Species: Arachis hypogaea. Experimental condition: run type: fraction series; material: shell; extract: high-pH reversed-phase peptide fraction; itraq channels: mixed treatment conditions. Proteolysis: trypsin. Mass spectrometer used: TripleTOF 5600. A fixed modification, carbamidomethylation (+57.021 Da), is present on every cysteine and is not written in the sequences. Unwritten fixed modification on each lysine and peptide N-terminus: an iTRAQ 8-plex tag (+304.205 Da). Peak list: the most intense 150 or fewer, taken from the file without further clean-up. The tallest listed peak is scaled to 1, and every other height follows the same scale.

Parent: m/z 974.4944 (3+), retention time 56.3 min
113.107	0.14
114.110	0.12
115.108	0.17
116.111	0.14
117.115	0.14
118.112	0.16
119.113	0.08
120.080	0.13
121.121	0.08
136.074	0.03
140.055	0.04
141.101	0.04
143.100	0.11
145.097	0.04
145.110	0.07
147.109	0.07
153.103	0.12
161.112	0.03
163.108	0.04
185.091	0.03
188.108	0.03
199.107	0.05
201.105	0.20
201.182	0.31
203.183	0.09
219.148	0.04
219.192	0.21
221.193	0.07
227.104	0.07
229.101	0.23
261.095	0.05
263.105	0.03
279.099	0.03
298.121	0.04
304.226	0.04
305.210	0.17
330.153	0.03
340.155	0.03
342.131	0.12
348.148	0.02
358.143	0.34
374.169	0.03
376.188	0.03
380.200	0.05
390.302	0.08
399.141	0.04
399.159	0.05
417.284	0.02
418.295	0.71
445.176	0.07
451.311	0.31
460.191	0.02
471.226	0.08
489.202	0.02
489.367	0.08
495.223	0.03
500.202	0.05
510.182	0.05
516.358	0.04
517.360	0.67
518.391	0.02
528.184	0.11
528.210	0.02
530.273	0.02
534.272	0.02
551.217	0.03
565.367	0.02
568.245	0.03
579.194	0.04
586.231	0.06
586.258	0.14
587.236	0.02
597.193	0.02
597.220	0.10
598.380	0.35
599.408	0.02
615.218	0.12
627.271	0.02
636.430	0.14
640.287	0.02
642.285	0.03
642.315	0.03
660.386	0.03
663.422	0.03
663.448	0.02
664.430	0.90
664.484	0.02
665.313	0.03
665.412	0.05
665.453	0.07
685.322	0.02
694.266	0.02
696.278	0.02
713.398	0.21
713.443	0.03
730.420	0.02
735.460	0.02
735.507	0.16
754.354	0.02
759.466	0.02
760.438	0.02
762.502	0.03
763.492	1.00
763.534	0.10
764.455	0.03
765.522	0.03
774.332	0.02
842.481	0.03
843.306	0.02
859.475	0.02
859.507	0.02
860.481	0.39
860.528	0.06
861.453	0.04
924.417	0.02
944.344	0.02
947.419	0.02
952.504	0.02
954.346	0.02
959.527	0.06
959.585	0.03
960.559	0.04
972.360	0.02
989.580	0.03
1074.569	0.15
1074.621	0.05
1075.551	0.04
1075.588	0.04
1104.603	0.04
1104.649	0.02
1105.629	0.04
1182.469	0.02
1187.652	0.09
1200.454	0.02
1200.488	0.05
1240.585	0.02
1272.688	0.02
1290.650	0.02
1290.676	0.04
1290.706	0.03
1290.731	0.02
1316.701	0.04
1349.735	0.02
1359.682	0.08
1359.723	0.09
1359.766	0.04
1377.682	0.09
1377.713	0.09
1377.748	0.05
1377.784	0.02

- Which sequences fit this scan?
  LVFVPEDGESPMELDVFDFK (confidence 0.99)

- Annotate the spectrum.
  763.492 is b4 | 664.430 is b3 | 418.295 is b1 | 517.360 is b2 | 860.481 is y4 | 598.380 is y2 | 451.311 is y1 | 229.101 is int. PM | 713.398 is y3 | 201.105 is int. PM-CO | 305.210 is whole tag | 115.108 is reporter ion | 118.112 is reporter ion | 1074.569 is y6 | 117.115 is reporter ion | 113.107 is reporter ion | 636.430 is a3 | 116.111 is reporter ion | 114.110 is reporter ion | 615.218 is int. PEDGES | 1377.713 is b10 | 1187.652 is y7 | 1359.723 is b10-H2O | 489.367 is a2 | 121.121 is reporter ion | 390.302 is a1 | 119.113 is reporter ion | 471.226 is int. PMEL | 959.527 is y5 | 1290.676 is b9 | 1316.701 is y8 | 1104.603 is b7 | 185.091 is int. SP | 989.580 is b6 | 374.169 is int. MEL | 842.481 is y4-H2O | 1272.688 is b9-H2O

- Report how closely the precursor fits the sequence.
  Against the calculated m/z of 974.5083, the error is -14.2 ppm.